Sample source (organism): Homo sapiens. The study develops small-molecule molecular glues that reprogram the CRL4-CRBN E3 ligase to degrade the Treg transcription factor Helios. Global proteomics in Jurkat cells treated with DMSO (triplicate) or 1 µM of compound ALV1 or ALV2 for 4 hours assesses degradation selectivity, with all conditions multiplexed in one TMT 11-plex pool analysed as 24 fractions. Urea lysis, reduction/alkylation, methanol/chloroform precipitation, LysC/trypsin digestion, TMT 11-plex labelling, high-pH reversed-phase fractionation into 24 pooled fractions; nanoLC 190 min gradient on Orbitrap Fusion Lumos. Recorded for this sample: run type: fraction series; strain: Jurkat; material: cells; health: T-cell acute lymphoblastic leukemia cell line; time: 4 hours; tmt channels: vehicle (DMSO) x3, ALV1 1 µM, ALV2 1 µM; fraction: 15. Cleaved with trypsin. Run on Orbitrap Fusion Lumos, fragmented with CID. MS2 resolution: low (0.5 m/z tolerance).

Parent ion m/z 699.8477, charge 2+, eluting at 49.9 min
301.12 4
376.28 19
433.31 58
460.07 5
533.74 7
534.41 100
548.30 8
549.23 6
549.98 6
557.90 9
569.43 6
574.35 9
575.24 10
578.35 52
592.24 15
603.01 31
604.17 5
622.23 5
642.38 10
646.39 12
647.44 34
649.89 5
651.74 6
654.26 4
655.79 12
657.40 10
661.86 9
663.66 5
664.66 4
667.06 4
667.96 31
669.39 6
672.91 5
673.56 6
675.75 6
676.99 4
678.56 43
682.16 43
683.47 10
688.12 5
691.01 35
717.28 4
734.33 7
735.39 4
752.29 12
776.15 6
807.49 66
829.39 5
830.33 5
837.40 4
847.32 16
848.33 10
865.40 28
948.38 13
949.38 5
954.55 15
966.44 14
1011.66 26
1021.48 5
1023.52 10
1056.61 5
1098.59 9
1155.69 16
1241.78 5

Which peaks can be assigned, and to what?
376.28 is y1 +K[TMT6plex], 433.31 is y2 +G, 534.41 is y3 +T, 647.44 is y4 +I, 807.49 is y5 +C[Carbamidomethyl], 954.55 is y6 +F, 1011.66 is y7 +G, 1098.59 is y8 +S, 549.98 is y8++, 1155.69 is y9 +G, 578.35 is y9++, 642.38 is y10++ +Q, 301.12 is b3 +DQG, 592.24 is b6 +SGF, 752.29 is b7 +C[Carbamidomethyl], 865.40 is b8 +I, 966.44 is b9 +T, 1023.52 is b10 +G, 574.35 is b6-H2O, 575.24 is b6-NH3, 734.33 is b7-H2O, 847.32 is b8-H2O, 948.38 is b9-H2O, 837.40 is a8, 691.01 is precursor-H2O++

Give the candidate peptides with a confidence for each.
DQGSGFC[Carbamidomethyl]ITGK[TMT6plex]
Conf.: almost certain
Other candidates: none

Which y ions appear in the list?
y1, y2, y3, y4, y5, y6, y7, y8, y9 and y10.

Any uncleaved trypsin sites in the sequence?
The peptide contains none.

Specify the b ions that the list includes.
b3, b6, b7, b8, b9 and b10.